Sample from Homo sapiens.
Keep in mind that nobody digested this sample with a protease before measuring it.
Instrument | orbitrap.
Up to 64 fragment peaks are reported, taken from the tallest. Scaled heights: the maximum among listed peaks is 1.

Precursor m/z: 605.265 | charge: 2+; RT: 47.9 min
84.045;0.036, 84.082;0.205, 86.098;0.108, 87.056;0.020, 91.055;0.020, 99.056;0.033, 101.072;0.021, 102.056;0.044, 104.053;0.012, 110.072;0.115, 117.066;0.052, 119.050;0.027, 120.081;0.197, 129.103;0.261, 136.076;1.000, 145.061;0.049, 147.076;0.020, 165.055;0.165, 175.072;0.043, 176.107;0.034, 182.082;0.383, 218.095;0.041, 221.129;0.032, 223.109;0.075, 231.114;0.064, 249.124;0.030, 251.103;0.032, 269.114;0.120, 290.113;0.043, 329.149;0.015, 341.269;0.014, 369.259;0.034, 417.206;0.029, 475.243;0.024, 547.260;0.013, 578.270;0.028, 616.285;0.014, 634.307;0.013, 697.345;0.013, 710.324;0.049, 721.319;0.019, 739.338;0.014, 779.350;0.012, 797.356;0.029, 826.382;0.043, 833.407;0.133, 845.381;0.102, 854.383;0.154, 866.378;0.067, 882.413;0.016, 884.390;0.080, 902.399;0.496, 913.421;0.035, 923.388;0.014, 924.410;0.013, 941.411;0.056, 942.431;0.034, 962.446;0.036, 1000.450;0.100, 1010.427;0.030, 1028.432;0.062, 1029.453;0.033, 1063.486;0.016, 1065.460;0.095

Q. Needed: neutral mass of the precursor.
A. 1208.515 Da, calculated as (m/z − 1.00728) × 2.

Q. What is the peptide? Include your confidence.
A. {"GSYGGRFESSY": "99%"}

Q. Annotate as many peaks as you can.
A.
182.08: y_1
269.11: y_2
845.38: y_7
902.40: y_8
1065.46: y_9
145.06: b_2
578.27: b_6
854.38: b_8
941.41: b_9
1028.43: b_10
251.10: y_2-H2O
884.39: y_8-H2O
290.11: b_3-H2O
923.39: b_9-H2O
1010.43: b_10-H2O
117.07: a_2
826.38: a_8
913.42: a_9
1000.45: a_10
147.08: internal-SS-CO
175.07: internal-SS
84.05: Imm-E-H2O
102.06: Imm-E
120.08: Imm-F
136.08: Imm-Y

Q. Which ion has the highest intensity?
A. What appears at m/z 136.076 is Imm-Y, namely the immonium ion of tyrosine.